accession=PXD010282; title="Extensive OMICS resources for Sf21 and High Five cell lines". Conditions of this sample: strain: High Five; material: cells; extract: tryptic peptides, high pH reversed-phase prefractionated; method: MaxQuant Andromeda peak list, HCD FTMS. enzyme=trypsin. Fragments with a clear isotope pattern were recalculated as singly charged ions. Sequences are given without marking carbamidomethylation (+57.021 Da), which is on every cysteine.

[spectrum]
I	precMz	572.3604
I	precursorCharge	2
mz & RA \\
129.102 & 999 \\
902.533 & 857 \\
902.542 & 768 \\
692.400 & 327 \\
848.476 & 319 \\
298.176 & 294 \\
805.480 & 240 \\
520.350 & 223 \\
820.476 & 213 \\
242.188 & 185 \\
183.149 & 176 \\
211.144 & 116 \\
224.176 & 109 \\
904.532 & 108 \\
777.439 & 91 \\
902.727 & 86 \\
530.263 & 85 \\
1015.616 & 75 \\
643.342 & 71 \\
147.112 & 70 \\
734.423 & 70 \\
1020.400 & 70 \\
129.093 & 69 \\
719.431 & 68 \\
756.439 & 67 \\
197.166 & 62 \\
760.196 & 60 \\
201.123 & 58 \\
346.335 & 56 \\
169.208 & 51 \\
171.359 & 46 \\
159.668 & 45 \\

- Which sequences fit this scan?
  KLPLGN[Deamidated]FLLK
P(correct): 0.98

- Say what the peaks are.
  129.102 y1-18
147.112 y1
224.176 b2-18
242.188 b2
520.350 y4
530.263 internal PLGN[Deamidated]F
643.342 internal PLGN[Deamidated]FL
692.400 y6
805.480 y7
902.533 y8
1015.616 y9

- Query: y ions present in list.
  y1, y4, y6, y7, y8 and y9.

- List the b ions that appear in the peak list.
  b2.

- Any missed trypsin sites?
  1 found, after K1.